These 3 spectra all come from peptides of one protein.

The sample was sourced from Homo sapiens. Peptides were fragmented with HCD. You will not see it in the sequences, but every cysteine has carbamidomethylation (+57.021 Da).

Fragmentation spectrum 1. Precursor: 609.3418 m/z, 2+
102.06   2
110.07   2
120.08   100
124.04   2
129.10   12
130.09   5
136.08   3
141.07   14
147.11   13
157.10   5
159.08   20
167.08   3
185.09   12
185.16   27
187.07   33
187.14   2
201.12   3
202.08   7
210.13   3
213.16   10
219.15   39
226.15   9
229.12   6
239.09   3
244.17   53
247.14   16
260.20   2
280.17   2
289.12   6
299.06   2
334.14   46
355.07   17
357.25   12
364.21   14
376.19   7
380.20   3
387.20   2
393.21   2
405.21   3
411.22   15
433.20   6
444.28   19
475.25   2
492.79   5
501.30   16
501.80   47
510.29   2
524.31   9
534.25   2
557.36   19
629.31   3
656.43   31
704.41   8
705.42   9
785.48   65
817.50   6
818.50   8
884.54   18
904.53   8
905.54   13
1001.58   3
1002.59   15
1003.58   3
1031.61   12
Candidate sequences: {"GEFVEVISLPK": 0.99}
Annotation:
102.06   2 <E immonium>
110.07   2 <?>
120.08   100 <F immonium>
124.04   2 <?>
129.10   12 <y1-H2O>
130.09   5 <y1-NH3>
136.08   3 <?>
141.07   14 <?>
147.11   13 <y1>
157.10   5 <?>
159.08   20 <a2>
167.08   3 <?>
185.09   12 <?>
185.16   27 <int. VI-CO>
187.07   33 <b2>
187.14   2 <?>
201.12   3 <int. IS>
202.08   7 <?>
210.13   3 <?>
213.16   10 <int. VI>
219.15   39 <int. FV-CO>
226.15   9 <y2-H2O>
229.12   6 <int. VE>
239.09   3 <?>
244.17   53 <y2>
247.14   16 <int. FV>
260.20   2 <?>
280.17   2 <?>
289.12   6 <?>
299.06   2 <?>
334.14   46 <b3>
355.07   17 <?>
357.25   12 <y3>
364.21   14 <?>
376.19   7 <int. EFV>
380.20   3 <?>
387.20   2 <?>
393.21   2 <?>
405.21   3 <a4>
411.22   15 <?>
433.20   6 <b4>
444.28   19 <y4>
475.25   2 <int. FVEV>
492.79   5 <?>
501.30   16 <?>
501.80   47 <?>
510.29   2 <?>
524.31   9 <?>
534.25   2 <?>
557.36   19 <y5>
629.31   3 <?>
656.43   31 <y6>
704.41   8 <?>
705.42   9 <?>
785.48   65 <y7>
817.50   6 <?>
818.50   8 <?>
884.54   18 <y8>
904.53   8 <?>
905.54   13 <?>
1001.58   3 <?>
1002.59   15 <?>
1003.58   3 <?>
1031.61   12 <y9>

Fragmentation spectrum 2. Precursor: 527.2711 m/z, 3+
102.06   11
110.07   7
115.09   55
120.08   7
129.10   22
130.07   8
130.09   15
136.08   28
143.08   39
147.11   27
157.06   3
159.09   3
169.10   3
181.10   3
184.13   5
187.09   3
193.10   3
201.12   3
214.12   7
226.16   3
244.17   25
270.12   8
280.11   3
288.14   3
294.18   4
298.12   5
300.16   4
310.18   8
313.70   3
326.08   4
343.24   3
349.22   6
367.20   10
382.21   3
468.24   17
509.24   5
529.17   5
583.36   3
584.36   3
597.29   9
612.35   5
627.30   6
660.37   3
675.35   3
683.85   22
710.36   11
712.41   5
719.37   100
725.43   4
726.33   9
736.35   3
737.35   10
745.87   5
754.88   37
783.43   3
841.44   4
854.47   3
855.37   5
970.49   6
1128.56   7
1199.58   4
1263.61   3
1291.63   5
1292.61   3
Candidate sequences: {"AAALRELEEETGYK": 0.99}
Annotation:
102.06   11 <E immonium>
110.07   7 <?>
115.09   55 <a2>
120.08   7 <?>
129.10   22 <y1-H2O>
130.07   8 <?>
130.09   15 <y1-NH3>
136.08   28 <Y immonium>
143.08   39 <b2>
147.11   27 <y1>
157.06   3 <?>
159.09   3 <?>
169.10   3 <?>
181.10   3 <?>
184.13   5 <?>
187.09   3 <?>
193.10   3 <?>
201.12   3 <?>
214.12   7 <b3>
226.16   3 <?>
244.17   25 <?>
270.12   8 <?>
280.11   3 <?>
288.14   3 <?>
294.18   4 <?>
298.12   5 <?>
300.16   4 <?>
310.18   8 <y2>
313.70   3 <?>
326.08   4 <?>
343.24   3 <?>
349.22   6 <?>
367.20   10 <y3>
382.21   3 <?>
468.24   17 <y4>
509.24   5 <?>
529.17   5 <?>
583.36   3 <?>
584.36   3 <a6>
597.29   9 <y5>
612.35   5 <b6>
627.30   6 <y10²⁺>
660.37   3 <?>
675.35   3 <?>
683.85   22 <y11²⁺>
710.36   11 <y12-H2O²⁺>
712.41   5 <?>
719.37   100 <y12²⁺>
725.43   4 <b7>
726.33   9 <y6>
736.35   3 <?>
737.35   10 <?>
745.87   5 <?>
754.88   37 <y13²⁺>
783.43   3 <?>
841.44   4 <?>
854.47   3 <b8>
855.37   5 <y7>
970.49   6 <?>
1128.56   7 <?>
1199.58   4 <?>
1263.61   3 <?>
1291.63   5 <?>
1292.61   3 <?>

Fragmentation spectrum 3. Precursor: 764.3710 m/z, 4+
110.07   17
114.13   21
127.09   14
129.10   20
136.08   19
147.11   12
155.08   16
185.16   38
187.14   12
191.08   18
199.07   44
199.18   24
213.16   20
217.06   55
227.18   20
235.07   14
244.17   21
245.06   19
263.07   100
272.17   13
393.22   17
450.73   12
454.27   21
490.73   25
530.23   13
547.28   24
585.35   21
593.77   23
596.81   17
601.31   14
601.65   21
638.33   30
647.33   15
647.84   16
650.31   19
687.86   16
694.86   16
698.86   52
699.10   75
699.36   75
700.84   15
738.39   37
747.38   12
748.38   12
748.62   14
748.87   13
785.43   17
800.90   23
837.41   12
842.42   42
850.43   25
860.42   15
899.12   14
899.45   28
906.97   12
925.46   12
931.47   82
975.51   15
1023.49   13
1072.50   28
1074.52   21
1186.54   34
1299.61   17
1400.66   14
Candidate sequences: {"M[+15.9949]DPGLSNCTIHIVTVTINGDDAENARPK": 0.99}
Annotation:
110.07   17 <H immonium>
114.13   21 <?>
127.09   14 <?>
129.10   20 <y1-H2O>
136.08   19 <?>
147.11   12 <y1>
155.08   16 <?>
185.16   38 <?>
187.14   12 <?>
191.08   18 <?>
199.07   44 <b2-CH4SO>
199.18   24 <?>
213.16   20 <?>
217.06   55 <?>
227.18   20 <?>
235.07   14 <a2>
244.17   21 <y2>
245.06   19 <b2-H2O>
263.07   100 <b2>
272.17   13 <?>
393.22   17 <y7²⁺>
450.73   12 <y8²⁺>
454.27   21 <?>
490.73   25 <?>
530.23   13 <b5>
547.28   24 <?>
585.35   21 <y5>
593.77   23 <y11²⁺>
596.81   17 <?>
601.31   14 <?>
601.65   21 <?>
638.33   30 <?>
647.33   15 <?>
647.84   16 <?>
650.31   19 <y12²⁺>
687.86   16 <?>
694.86   16 <?>
698.86   52 <y26⁴⁺>
699.10   75 <y26⁴⁺ 13C>
699.36   75 <y26⁴⁺ 13C2>
700.84   15 <y13²⁺>
738.39   37 <?>
747.38   12 <?>
748.38   12 <?>
748.62   14 <?>
748.87   13 <?>
785.43   17 <y7>
800.90   23 <y15²⁺>
837.41   12 <?>
842.42   42 <y23³⁺>
850.43   25 <y16²⁺>
860.42   15 <?>
899.12   14 <y25³⁺>
899.45   28 <y25³⁺ 13C>
906.97   12 <y17²⁺>
925.46   12 <?>
931.47   82 <y26³⁺>
975.51   15 <y18²⁺>
1023.49   13 <?>
1072.50   28 <y10>
1074.52   21 <?>
1186.54   34 <y11>
1299.61   17 <y12>
1400.66   14 <y13>

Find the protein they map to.
ADP-sugar pyrophosphatase (NUDT5, Q9UKK9).

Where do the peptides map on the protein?
AAALRELEEETGYK (107-120), MDPGLSNCTIHIVTVTINGDDAENARPK (132-159), GEFVEVISLPK (165-175).

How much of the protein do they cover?
The peptides cover 53 of the 219 residues, i.e. 24%.